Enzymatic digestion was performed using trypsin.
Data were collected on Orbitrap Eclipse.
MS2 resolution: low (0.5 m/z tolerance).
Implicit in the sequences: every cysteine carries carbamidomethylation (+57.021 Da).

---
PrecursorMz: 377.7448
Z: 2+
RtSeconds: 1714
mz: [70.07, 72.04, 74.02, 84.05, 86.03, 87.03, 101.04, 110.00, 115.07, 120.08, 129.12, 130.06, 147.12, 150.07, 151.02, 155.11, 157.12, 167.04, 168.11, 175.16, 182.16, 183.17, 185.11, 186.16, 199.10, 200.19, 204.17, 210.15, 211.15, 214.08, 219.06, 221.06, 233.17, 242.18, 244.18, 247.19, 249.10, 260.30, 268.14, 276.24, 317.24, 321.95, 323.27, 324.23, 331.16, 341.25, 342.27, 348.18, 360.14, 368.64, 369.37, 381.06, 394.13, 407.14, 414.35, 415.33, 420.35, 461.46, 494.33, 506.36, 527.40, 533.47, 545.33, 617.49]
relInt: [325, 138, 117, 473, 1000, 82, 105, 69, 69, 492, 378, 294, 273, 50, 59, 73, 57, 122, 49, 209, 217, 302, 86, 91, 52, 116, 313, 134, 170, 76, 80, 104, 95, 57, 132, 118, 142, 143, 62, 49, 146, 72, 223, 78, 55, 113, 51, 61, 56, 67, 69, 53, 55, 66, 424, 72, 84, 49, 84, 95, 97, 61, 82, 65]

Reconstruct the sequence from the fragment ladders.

The neutral mass is 753.475 Da for the 2+ precursor at m/z 377.7448.

Stepping through the y ions from the C-terminus, beginning from water plus a proton (19.018):
y1 147.12: +128.10 = K/Q
y2 204.17: +57.05 = G
y3 317.24: +113.07 = L/I
y4 414.35: +97.11 = P
y5 527.40: +113.05 = L/I
Step from the final y ion to the whole peptide (MH+): 227.08 = a gap that may be A + R, or K/Q + V, or L/I + N (this step gives no order)

Sequence with mass gaps: [227.08 Da]LPLG(K/Q). I and L are not distinguished.

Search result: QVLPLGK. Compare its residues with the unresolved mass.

Gap 227.08 -> QV (227.127)
Whole peptide: calculated 753.475 Da, measured 753.475.

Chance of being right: 98%
Peak labels:
70.07	immonium P
72.04	immonium V
86.03	immonium L/I
101.04	a1
129.12	y1-H2O
147.12	y1
186.16	y2-H2O
200.19	a2
204.17	y2
210.15	b2-H2O
211.15	b2-NH3
317.24	y3
323.27	b3-H2O
341.25	b3
414.35	y4
415.33	y4 isotope
420.35	b4-H2O
527.40	y5
533.47	b5-H2O